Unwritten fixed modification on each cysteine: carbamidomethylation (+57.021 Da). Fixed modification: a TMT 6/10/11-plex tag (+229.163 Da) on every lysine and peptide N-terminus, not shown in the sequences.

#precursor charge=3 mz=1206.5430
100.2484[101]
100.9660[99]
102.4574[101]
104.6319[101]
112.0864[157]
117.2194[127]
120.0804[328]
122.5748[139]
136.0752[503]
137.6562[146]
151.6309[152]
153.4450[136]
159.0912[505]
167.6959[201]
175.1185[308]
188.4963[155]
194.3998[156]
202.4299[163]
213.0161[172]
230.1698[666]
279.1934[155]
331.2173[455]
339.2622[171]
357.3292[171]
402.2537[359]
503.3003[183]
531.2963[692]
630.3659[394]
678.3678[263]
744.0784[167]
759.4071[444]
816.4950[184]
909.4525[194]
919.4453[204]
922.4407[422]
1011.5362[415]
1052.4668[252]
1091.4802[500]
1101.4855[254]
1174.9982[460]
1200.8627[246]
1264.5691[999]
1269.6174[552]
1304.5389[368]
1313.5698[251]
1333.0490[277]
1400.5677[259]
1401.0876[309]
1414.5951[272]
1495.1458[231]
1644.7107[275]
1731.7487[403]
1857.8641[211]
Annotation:
- 175.12: y1 +R
- 678.37: y5
- 1011.54: y8 +GYI
- 1269.62: y10 +EE
- 922.44: y15++
- 331.22: b1 +T
- 402.25: b2 +A
- 531.30: b3 +E
- 630.37: b4 +V
- 759.41: b5 +E
- 919.45: b6 +C
- 1091.48: b8 +GD
- 1175.00: b19++
- 503.30: a3
- 1200.86: prec-NH3+++
- 112.09: Imm-R-NH3
- 120.08: Imm-F
- 136.08: Imm-Y
- 159.09: Imm-W
- 230.17: intact tag
Possible sequences:
#1 TAEVECGDFYNSGDRATMDEEGYIWFLGR: fairly high, 90%
Mods: only the fixed ones | Calculated monoisotopic mass: 3616.6078 Da | Precursor mass error: -0.2 ppm | Species: Felis catus

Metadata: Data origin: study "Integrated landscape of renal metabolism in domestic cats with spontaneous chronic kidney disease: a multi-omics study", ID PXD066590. The sample was taken from Felis catus. Conditions of this sample: material: kidney cortex. The digest was prepared with trypsin. Recorded on Orbitrap Fusion Lumos.